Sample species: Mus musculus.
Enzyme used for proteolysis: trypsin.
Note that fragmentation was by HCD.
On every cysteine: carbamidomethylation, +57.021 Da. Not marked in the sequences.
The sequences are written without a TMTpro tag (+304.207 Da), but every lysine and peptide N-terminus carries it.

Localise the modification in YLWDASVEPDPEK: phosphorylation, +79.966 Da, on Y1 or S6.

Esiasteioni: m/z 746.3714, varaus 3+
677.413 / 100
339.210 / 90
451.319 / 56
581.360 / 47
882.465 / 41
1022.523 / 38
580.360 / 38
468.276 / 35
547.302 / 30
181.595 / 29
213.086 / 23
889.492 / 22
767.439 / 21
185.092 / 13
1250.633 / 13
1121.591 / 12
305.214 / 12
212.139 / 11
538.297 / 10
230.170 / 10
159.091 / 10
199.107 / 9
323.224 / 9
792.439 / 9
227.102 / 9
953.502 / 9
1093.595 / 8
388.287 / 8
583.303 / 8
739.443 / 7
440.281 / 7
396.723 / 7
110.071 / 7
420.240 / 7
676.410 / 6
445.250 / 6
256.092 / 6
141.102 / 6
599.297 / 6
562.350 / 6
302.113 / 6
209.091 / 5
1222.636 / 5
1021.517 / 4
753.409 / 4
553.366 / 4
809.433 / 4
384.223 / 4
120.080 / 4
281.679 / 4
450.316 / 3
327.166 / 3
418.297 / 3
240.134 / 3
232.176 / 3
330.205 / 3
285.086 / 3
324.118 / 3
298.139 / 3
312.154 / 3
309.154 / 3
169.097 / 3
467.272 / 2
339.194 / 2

The fragment evidence, b1 at 468.276, b2 at 581.360 and b4 at 882.465, agrees with S6 but not with Y1. The modification resides on S6; written in full, YLWDAS(+79.97)VEPDPEK.

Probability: 0.99
Ions assigned:
ion	m/z
y3	677.413
y3²⁺	339.210
y1	451.319
b2	581.360
b4	882.465
b6-H3PO4	1022.523
y2	580.360
b1	468.276
internal PD	213.086
y5	889.492
b3	767.439
internal PD-CO	185.092
b8-H3PO4	1250.633
b7-H3PO4	1121.591
whole tag	305.214
imm(W)	159.091
internal EP-CO	199.107
y4	792.439
internal EP	227.102
b5	953.502
a3	739.443
a1	440.281
y4²⁺	396.723
y5²⁺	445.250
y2-H2O	562.350
internal WD	302.113
internal EP-H2O	209.091
a2	553.366
y2-H2O²⁺	281.679
y3-H2O²⁺	330.205